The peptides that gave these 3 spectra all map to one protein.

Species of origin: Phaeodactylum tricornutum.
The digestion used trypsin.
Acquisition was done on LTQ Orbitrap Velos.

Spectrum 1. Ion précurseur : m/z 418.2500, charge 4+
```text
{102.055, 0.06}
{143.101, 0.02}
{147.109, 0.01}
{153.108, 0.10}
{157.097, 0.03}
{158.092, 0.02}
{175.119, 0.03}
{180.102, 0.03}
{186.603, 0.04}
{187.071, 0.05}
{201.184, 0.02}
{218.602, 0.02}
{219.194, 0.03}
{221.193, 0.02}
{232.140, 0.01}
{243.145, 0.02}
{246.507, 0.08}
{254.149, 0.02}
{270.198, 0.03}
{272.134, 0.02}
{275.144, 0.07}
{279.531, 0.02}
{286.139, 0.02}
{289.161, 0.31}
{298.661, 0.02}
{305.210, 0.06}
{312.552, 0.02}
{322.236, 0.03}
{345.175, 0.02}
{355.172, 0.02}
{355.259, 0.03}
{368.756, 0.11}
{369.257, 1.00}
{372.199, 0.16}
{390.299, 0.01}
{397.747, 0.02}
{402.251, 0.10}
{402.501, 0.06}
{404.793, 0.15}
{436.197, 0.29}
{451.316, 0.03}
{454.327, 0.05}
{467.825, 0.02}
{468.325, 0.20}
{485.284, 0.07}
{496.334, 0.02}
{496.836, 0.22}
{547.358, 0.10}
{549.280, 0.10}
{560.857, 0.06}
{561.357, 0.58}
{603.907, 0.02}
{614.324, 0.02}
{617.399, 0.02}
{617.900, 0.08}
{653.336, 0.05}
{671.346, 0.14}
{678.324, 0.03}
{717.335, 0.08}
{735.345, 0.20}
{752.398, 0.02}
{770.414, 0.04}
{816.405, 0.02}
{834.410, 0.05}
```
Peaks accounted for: {"immonium E": 102.06, "int(VG)": 157.10, "y1-NH3": 158.09, "y1": 175.12, "y4-CH4SO^2": 186.60, "int(GE)": 187.07, "y4^2": 218.60, "y2": 232.14, "y5-CH4SO^2": 243.15, "y3-NH3": 272.13, "y5^2": 275.14, "int(VGE)": 286.14, "y3": 289.16, "tag ion": 305.21, "b1^2": 369.26, "y4-CH4SO": 372.20, "precursor-CH4SO^4": 402.25, "precursor-CH4SO^4 iso1": 402.50, "y4": 436.20, "b3^2": 468.33, "y5-CH4SO": 485.28, "b4^2": 496.84, "y5": 549.28, "b5^2": 561.36, "y6-CH4SO": 614.32, "b6^2": 617.90, "y7-CH4SO": 671.35, "y6": 678.32, "y7-H2O": 717.34, "y7": 735.35, "y8-CH4SO": 770.41, "y8-H2O": 816.41, "y8": 834.41}
Proposed peptide: (itraq8)-K(itraq8)VVGELM(ox)GGR
P(correct): 0.99
Other contenders: none in contention

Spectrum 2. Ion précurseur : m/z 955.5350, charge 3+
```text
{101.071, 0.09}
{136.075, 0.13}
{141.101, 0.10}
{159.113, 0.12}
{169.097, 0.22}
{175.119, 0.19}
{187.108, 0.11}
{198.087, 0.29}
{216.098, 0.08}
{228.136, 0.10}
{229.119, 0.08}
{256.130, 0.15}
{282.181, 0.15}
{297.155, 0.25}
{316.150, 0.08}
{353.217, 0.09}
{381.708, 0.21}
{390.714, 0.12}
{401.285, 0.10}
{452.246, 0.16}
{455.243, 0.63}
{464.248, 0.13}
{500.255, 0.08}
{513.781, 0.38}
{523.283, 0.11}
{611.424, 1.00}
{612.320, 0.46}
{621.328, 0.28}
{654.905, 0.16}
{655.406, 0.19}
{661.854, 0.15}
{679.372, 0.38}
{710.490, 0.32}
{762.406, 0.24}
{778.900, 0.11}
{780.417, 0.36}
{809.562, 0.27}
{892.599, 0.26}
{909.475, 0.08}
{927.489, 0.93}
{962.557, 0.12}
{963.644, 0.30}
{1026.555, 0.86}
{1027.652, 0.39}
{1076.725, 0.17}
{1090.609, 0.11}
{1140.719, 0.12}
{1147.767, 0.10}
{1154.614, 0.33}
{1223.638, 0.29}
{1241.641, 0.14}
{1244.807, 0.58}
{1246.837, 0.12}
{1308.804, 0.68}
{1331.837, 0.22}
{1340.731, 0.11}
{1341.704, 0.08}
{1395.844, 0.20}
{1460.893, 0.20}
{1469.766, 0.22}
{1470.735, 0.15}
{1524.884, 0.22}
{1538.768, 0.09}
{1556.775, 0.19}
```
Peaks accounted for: {"immonium Q": 101.07, "int(PA-CO)": 141.10, "int(SV-CO)": 159.11, "int(PA)": 169.10, "y1": 175.12, "int(SV)": 187.11, "int(QS-H2O)": 198.09, "int(QS)": 216.10, "int(VE)": 229.12, "int(SPA)": 256.13, "int(PAL)": 282.18, "int(SVE)": 316.15, "int(PALA)": 353.22, "y3": 401.29, "b1": 452.25, "int(PALAM(ox))": 500.26, "b2": 523.28, "y5": 611.42, "y12^2": 654.91, "y12^2 iso1": 655.41, "b4": 679.37, "y6": 710.49, "b5-H2O": 762.41, "b5": 780.42, "y7": 809.56, "y8-CH4SO": 892.60, "b6-H2O": 909.48, "b6": 927.49, "b7-CH4SO": 962.56, "b7": 1026.56, "y10": 1140.72, "b8": 1154.61, "b9-H2O": 1223.64, "b9": 1241.64, "y12-CH4SO": 1244.81, "y12": 1308.80, "y13-CH4SO": 1331.84, "b10": 1340.73, "y13": 1395.84, "b11": 1469.77, "y14": 1524.88, "b12-H2O": 1538.77, "b12": 1556.78}
Proposed peptide: (itraq8)-M(ox)AGVTFVQSVESPALAM(ox)VVPLLLR
P(correct): 0.99
Other contenders: none in contention

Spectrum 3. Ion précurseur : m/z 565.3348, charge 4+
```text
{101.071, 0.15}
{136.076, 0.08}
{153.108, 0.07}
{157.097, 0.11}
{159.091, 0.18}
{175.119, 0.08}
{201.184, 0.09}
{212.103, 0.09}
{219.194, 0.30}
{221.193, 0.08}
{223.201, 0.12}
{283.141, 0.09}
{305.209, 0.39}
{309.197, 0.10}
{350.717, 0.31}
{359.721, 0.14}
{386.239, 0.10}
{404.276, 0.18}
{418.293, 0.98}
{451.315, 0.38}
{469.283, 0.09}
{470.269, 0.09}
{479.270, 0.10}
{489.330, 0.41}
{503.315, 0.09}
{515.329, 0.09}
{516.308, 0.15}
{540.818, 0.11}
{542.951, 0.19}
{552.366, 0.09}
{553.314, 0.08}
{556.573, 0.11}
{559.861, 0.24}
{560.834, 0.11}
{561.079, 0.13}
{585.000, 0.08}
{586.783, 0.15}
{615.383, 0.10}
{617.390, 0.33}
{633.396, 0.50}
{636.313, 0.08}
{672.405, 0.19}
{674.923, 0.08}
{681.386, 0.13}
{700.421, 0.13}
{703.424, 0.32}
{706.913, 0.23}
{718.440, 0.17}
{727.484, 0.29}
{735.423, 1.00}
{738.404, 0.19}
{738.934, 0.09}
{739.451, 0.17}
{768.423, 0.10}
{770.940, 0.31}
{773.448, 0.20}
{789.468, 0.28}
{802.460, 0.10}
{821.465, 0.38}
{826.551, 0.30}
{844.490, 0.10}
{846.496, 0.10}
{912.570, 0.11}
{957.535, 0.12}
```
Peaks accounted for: {"immonium Q": 101.07, "tag ion": 305.21, "b1": 418.29, "y1": 451.32, "b2": 489.33, "y6^2": 503.32, "y2": 552.37, "y7^2": 559.86, "precursor-H2O^4": 560.83, "precursor-NH3^4": 561.08, "b3": 617.39, "y8^2": 633.40, "b4-H2O": 700.42, "y10-CH4SO^2": 703.42, "y9^2": 706.91, "b4": 718.44, "y10^2": 735.42, "y11^2": 770.94, "b5": 789.47, "y12^2": 821.47, "b6": 846.50}
Proposed peptide: (itraq8)-IAQTAGM(ox)FIRPLSTK(itraq8)
P(correct): 0.99
Other contenders: none in contention

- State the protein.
  ABC transporter domain-containing protein (PHATRDRAFT_27838, B7G0T6).

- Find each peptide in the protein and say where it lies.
  MAGVTFVQSVESPALAMVVPLLLR (214-237), KVVGELMGGR (794-803), IAQTAGMFIRPLSTK (849-863).

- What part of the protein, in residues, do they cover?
  They cover 49 of 1040 residues (5%).